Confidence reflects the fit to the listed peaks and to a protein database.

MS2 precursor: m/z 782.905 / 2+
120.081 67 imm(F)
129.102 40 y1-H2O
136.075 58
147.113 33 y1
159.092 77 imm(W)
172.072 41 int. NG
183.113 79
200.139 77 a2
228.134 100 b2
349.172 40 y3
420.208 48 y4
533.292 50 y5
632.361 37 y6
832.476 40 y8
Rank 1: LNGDWFSIVLASDK, 0.99
Modifications: none
Backbone bonds with an ion: 7 of 13
Organism: Rattus norvegicus

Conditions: The sample comes from Rattus norvegicus. Conditions of this sample: method: nanoLC-MS/MS, data-dependent acquisition, label-free. Protein digestion was performed with trypsin.